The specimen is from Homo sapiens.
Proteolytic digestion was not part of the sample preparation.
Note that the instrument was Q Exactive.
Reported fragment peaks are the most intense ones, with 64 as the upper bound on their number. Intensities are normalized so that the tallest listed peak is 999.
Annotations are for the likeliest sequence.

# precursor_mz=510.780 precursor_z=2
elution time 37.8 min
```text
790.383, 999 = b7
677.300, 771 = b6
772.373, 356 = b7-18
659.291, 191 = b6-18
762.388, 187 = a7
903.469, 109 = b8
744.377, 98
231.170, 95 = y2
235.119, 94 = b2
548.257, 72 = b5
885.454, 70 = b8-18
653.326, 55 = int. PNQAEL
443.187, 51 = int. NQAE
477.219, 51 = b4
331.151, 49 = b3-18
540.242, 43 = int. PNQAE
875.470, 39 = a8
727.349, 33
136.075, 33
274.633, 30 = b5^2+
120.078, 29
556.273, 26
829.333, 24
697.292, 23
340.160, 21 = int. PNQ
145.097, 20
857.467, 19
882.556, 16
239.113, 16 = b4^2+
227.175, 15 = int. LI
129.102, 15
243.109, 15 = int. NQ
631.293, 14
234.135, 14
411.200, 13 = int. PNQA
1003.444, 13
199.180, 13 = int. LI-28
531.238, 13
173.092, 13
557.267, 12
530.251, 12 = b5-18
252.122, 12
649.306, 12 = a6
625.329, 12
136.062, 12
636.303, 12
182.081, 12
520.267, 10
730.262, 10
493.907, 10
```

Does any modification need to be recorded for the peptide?
No modifications to list.

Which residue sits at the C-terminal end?
Valine (V).

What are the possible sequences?
HPNQAELIV (confidence 99%)

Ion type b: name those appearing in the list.
b2, b4, b5, b6, b7 and b8.

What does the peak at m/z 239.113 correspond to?
m/z 239.113 is due to b4^2+, that is, the first 4 residues (HPNQ), charge 2+.

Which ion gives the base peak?
The ion at m/z 790.383 is b7, corresponding to the first 7 residues (HPNQAEL), charge 1+.